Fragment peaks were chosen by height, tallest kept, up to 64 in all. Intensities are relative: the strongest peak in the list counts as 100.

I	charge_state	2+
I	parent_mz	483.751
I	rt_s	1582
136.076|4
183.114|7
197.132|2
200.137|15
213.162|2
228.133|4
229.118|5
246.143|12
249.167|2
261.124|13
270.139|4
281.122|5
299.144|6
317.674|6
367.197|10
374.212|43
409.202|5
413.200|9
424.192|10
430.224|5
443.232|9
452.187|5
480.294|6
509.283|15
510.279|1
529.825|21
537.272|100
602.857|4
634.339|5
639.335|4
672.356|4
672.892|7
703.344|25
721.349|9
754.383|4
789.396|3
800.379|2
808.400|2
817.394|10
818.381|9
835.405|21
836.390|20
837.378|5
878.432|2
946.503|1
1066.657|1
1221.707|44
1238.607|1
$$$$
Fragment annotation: {"246.143": "y2 +NI", "430.224": "y4 +PS", "261.124": "b2 +IM(ox)", "374.212": "b3 +L", "537.272": "b4 +Y", "634.339": "b5 +P", "721.349": "b6 +S", "835.405": "b7 +N", "228.133": "y2-H2O", "229.118": "y2-NH3", "413.200": "y4-NH3", "836.390": "y7-NH3", "703.344": "b6-H2O", "817.394": "b7-H2O", "818.381": "b7-NH3", "136.076": "immonium Y"}
Peptide candidates:
1) IM(ox)LYPSNI | 0.99
Modified residues: oxidation on M2
Bonds covered: 6 of 7
Residues the ladder does not order: I1-M2

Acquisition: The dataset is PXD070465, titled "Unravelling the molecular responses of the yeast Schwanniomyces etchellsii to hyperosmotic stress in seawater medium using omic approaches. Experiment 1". Recorded for this sample: organism: Schwanniomyces etchellsii; strain: CECT 11406; material: yeast cells. Proteins were cut into peptides with trypsin. The instrument was TripleTOF 6600+.